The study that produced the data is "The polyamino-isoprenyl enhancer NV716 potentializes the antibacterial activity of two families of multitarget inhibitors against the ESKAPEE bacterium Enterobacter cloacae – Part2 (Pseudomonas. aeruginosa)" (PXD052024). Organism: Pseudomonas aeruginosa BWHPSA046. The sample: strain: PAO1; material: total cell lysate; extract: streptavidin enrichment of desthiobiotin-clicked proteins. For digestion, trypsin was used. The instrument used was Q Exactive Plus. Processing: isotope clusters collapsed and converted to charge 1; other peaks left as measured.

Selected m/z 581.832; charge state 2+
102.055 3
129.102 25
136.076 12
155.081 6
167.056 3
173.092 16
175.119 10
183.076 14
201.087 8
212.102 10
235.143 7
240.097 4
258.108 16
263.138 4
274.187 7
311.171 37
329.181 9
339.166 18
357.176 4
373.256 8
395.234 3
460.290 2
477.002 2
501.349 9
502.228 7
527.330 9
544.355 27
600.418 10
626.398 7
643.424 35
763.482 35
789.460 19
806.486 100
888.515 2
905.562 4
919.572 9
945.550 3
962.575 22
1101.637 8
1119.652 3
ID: EAGVYVK[+43.0058]VVR
Confidence: high
PTMs: carbamylation on K7 | Calculated mass: 1161.6506 Da | Matched intensity: 70% | Backbone bonds with an ion: 8 of 9 | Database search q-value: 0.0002 | Source protein: Large ribosomal subunit protein uL10 (rplJ, Q9HWC7) | Protein's organism: Pseudomonas aeruginosa | Order not fixed by the main ion series: E1-A2
Marked peaks:
| m/z | ion |
|---|---|
| 102.055 | a1 |
| 136.076 | immonium Y |
| 173.092 | a2 |
| 175.119 | y1 |
| 183.076 | b2-18 |
| 201.087 | b2 |
| 235.143 | int. VY-28 |
| 240.097 | b3-18 |
| 258.108 | b3 |
| 263.138 | int. VY |
| 274.187 | y2 |
| 329.181 | a4 |
| 339.166 | b4-18 |
| 357.176 | b4 |
| 373.256 | y3 |
| 395.234 | y6-17^2+ |
| 502.228 | b5-18 |
| 527.330 | y4-17 |
| 544.355 | y4 |
| 626.398 | y5-17 |
| 643.424 | y5 |
| 789.460 | y6-17 |
| 806.486 | y6 |
| 905.562 | y7 |
| 945.550 | y8-17 |
| 962.575 | y8 |